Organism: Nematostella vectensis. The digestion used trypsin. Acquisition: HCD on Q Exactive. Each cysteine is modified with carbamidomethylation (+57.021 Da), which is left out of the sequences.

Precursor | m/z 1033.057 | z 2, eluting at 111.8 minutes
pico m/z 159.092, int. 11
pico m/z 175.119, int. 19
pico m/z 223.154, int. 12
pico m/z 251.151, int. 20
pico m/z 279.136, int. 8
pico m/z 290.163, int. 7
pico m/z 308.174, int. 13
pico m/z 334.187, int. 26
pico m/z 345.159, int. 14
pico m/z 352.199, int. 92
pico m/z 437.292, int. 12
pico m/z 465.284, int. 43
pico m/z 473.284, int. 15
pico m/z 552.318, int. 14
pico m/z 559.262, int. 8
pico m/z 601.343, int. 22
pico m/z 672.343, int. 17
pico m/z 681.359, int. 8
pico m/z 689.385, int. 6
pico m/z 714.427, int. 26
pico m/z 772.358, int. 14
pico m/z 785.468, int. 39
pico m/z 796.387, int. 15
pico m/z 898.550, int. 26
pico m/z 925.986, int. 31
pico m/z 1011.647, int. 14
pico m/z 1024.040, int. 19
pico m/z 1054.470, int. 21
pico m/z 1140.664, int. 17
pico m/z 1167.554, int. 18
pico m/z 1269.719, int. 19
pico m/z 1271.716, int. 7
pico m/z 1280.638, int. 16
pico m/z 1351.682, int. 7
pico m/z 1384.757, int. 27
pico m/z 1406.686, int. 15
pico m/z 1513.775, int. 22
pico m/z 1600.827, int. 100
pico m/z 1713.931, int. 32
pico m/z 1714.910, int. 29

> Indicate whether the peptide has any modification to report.
No, none.

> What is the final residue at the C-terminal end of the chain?
R, arginine.

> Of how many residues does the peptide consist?
A total of 18 residues.

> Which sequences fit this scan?
LTHLSEDEELLALQNALR
Certainty: near certain, 99%

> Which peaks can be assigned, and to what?
y1 (175.119); HL-CO internal (223.154); HL internal (251.151); b3-H2O (334.187); b3 (352.199); a4 (437.292); b4 (465.284); y4 (473.284); b5 (552.318); y5 (601.343); b6 (681.359); y6 (714.427); y7 (785.468); b7 (796.387); y8 (898.550); y16 2+ (925.986); y9 (1011.647); precursor-H2O 2+ (1024.040); b9 (1054.470); y10 (1140.664); b10 (1167.554); y11 (1269.719); b11 (1280.638); b12 (1351.682); y12 (1384.757); y13 (1513.775); y14 (1600.827)

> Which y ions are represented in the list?
y1, y4, y5, y6, y7, y8, y9, y10, y11, y12, y13, y14 and y16.